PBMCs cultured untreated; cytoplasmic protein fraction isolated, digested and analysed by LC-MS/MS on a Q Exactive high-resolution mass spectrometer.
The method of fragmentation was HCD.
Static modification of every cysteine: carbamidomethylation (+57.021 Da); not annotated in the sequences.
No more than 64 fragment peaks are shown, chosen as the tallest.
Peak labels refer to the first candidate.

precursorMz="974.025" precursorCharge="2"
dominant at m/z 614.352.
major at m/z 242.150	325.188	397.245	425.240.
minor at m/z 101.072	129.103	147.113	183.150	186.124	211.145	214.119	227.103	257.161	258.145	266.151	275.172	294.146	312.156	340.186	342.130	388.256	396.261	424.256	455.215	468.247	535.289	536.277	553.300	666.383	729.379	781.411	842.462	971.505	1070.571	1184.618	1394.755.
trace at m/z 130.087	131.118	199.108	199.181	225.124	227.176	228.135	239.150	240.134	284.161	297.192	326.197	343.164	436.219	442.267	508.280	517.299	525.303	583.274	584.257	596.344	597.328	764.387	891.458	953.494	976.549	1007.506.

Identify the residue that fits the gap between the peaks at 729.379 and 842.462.
The step is 113.083; leucine or isoleucine (L/I) has residue mass 113.084 and matches it.

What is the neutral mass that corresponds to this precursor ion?
Neutral mass = 2 × (m/z − 1.00728) = 1946.035 Da.

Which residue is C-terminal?
Lysine, written K.

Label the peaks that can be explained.
ion	m/z
y5	614.352
b4	425.240
a4	397.245
internal PLN	325.188
internal LQ	242.150
b5	553.300
internal PE	227.103
b3	312.156
y3	388.256
y2-NH3	258.145
y12	1394.755
internal PLNV	424.256
internal PL-CO	183.150
y6	729.379
y2	275.172
y8	971.505
internal PL	211.145
internal PEIQ	468.247
internal PEI	340.186
b3-H2O	294.146
internal DPE	342.130
y2-H2O	257.161
immonium Q	101.072
b5-H2O	535.289
y7	842.462
y10	1184.618
y1-H2O	129.103
b5-NH3	536.277
internal NV	214.119
y9	1070.571
internal NV-CO	186.124
y1	147.113
internal EIDP	455.215
internal PLNVEI	666.383
y5-NH3	597.328
internal LL-CO	199.181
internal LL	227.176
internal NVE	343.164
internal PE-CO	199.108
a3	284.161
internal SLLQ	442.267
internal LN	228.135
y1-NH3	130.087
b9	976.549
y5-H2O	596.344
y4	517.299
a5	525.303
y8-H2O	953.494

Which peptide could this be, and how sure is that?
[-17.0265]-QSLLQPLNVEIDPEIQK
ID confidence: high, 99%

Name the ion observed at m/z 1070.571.
Peak m/z 1070.571 -> y9: the last 9 residues (VEIDPEIQK), charge 1+.